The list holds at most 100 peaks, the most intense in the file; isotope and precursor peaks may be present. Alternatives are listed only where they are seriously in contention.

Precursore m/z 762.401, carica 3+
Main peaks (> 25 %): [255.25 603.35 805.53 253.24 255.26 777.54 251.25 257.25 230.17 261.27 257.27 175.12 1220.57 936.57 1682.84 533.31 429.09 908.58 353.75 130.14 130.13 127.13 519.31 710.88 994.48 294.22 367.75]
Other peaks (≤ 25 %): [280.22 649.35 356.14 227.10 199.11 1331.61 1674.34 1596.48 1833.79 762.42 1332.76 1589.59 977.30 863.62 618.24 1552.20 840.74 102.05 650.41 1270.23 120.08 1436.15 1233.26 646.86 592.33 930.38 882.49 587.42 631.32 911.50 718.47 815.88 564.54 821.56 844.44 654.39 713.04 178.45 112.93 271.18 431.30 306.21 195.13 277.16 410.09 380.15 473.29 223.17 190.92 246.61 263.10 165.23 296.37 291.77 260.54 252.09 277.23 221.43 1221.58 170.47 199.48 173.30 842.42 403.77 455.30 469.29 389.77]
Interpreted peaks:
| m/z | ion |
|---|---|
| 102.05 | E immonium |
| 120.08 | F immonium |
| 127.13 | tag reporter |
| 130.13 | tag reporter |
| 130.14 | tag reporter |
| 175.12 | y(1) |
| 230.17 | intact tag |
| 271.18 | y(2)-NH3 |
| 294.22 | b(1)^2 |
| 356.14 | int(EPE) |
| 367.75 | b(2)^2 |
| 533.31 | b(5)^2 |
| 587.42 | b(1) |
| 603.35 | y(5) |
| 618.24 | int(PEEFD) |
| 710.88 | b(8)^2 |
| 777.54 | a(3) |
| 805.53 | b(3) |
| 908.58 | a(4) |
| 936.57 | b(4) |
| 994.48 | y(8) |
| 1220.57 | y(10) |
| 1221.58 | y(10) iso1 |
| 1331.61 | y(11)-H2O |
| 1682.84 | b(10) |
Candidate: (+229.16)-K(+229.16)FAMEPEEFDSEVLR, probability 0.99
Modifications: a TMT 6/10/11-plex tag on the N-terminus and a TMT 6/10/11-plex tag on K1
Chemical formula: C97[13C]8H163N21[15N]2O31S
Calculated mass: 2284.1815 Da
Matched intensity: 42%
Source protein: Protein disulfide-isomerase A4 (A0A3Q2CL01)
Organism: Cyprinodon variegatus
Precursor neutral mass: 2284.181 Da

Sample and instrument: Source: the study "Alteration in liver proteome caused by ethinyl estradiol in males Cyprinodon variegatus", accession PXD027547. The origin of the sample is Cyprinodon variegatus. Sample conditions: run type: fraction series; material: liver; sex: male; TMT mix: 5 ethinyl estradiol 100 ng/L pools and 5 solvent control (DMSO) pools; time: 7 days exposure. Proteins were subjected to digestion with trypsin. Spectra from LTQ Orbitrap Elite.